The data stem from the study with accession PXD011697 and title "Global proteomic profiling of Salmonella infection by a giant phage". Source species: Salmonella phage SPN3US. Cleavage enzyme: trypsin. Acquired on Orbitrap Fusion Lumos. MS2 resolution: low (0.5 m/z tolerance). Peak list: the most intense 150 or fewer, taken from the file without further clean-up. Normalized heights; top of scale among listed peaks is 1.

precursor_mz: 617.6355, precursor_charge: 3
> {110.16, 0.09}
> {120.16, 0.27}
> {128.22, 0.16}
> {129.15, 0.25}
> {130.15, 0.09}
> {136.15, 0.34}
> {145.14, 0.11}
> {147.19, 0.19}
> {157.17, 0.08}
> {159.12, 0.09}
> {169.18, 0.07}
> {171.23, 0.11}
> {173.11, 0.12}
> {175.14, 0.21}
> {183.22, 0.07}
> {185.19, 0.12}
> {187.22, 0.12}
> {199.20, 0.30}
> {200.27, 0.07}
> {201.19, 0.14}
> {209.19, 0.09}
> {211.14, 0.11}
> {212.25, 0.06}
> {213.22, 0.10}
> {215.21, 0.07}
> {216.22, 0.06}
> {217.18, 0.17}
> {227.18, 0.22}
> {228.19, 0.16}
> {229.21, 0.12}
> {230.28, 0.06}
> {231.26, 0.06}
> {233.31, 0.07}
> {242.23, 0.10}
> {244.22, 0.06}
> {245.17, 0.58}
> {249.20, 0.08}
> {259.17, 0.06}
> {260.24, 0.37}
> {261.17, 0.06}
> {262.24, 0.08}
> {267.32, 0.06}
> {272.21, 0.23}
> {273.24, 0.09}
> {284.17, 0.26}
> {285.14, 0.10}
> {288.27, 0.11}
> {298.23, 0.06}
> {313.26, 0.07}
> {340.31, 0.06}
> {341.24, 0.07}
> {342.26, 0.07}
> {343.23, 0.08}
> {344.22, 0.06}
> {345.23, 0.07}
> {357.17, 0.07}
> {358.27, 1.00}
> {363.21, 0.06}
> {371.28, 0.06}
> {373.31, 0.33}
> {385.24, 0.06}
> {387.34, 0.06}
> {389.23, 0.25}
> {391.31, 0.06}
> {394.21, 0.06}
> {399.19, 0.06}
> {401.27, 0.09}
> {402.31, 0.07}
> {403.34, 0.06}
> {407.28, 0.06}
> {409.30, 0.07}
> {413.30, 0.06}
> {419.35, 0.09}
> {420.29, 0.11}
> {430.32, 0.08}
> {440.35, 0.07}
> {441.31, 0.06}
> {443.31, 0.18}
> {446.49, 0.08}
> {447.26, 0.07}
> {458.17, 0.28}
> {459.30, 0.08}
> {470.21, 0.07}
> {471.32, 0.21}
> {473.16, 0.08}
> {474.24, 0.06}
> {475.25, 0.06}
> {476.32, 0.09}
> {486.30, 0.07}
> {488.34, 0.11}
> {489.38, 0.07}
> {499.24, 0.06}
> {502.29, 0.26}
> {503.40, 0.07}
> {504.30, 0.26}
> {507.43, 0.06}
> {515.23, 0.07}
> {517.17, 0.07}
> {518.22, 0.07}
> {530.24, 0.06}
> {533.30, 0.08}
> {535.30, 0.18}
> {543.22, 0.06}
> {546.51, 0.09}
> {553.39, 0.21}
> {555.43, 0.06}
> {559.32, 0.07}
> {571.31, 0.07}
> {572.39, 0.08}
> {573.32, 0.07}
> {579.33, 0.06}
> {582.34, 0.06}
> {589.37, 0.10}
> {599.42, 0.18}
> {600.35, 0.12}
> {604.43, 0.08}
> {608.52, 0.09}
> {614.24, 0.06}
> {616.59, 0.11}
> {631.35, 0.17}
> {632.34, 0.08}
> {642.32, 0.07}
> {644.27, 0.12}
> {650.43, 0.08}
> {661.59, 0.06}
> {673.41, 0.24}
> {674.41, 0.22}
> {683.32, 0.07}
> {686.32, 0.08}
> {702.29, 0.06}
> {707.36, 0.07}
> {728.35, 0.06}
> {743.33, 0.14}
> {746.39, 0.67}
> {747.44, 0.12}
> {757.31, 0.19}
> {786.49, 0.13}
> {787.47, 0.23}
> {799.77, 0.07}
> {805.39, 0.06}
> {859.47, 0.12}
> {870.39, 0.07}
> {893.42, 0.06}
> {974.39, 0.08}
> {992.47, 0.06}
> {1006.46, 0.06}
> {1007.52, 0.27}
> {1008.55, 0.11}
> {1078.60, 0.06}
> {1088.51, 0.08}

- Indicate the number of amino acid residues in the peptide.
  16 residues.

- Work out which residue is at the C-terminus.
  Arginine, symbol R.

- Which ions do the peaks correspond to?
  * 175.14 = y1
* 288.27 = y2
* 389.23 = y3
* 502.29 = y4
* 631.35 = y5
* 746.39 = y6
* 859.47 = y7
* 173.11 = b2
* 535.30 = b5
* 992.47 = b9
* 553.39 = b10++
* 157.17 = y1-H2O
* 120.16 = immonium F
* 503.40 = y4 isotope
* 747.44 = y6 isotope

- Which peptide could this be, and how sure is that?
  {"TAFNTPMNDIDELTIR": "almost certain"}